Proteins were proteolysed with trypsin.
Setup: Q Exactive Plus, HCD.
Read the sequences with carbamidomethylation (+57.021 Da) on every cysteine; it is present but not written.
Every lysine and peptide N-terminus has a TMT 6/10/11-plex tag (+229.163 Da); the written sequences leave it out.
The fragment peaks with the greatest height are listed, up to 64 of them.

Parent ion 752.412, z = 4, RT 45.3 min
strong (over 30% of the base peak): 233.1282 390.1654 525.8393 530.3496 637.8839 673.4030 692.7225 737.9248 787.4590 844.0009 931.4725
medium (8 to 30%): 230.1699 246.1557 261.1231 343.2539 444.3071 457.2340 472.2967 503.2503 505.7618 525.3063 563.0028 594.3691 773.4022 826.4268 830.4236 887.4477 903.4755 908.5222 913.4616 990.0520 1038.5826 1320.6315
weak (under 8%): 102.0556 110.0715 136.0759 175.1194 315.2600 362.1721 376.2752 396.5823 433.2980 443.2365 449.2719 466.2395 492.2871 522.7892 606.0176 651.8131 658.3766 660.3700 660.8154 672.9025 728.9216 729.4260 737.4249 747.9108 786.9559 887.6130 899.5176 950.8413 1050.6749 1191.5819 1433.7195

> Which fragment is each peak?
376.2752 = y1 +K; 433.2980 = y2 +G; 530.3496 = y3 +P; 887.6130 = y4 +K; 444.3071 = y4^2+; 1050.6749 = y5 +Y; 525.8393 = y5^2+; 594.3691 = y6^2+ +H; 396.5823 = y6^3+; 637.8839 = y7^2+ +S; 673.4030 = y8^2+ +A; 449.2719 = y8^3+; 737.9248 = y9^2+ +E; 492.2871 = y9^3+; 787.4590 = y10^2+ +V; 525.3063 = y10^3+; 844.0009 = y11^2+ +I; 563.0028 = y11^3+; 908.5222 = y12^2+ +E; 606.0176 = y12^3+; 990.0520 = y13^2+ +Y; 660.3700 = y13^3+; 1038.5826 = y14^2+ +P; 692.7225 = y14^3+; 343.2539 = b1 +I; 472.2967 = b2 +E; 658.3766 = b3 +W; 773.4022 = b4 +D; 830.4236 = b5 +G; 931.4725 = b6 +T; 1191.5819 = b8 +PY; 1320.6315 = b9 +E; 1433.7195 = b10 +I; 826.4268 = b17^3+; 728.9216 = y9-H2O^2+; 899.5176 = y12-H2O^2+; 913.4616 = b6-H2O; 315.2600 = a1; 903.4755 = a6; 747.9108 = parent-H2O^4+; 233.1282 = internal-PY-CO; 261.1231 = internal-PY; 362.1721 = internal-TPY; 390.1654 = internal-PYE; 503.2503 = internal-PYEI; 102.0556 = imm. E; 110.0715 = imm. H; 136.0759 = imm. Y; 230.1699 = cleaved tag; 729.4260 = y9-H2O^2+ 13C

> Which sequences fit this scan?
IEWDGTPYEIVEASHYKPGK
Assignment confidence: 99%
Alternative assignments: none close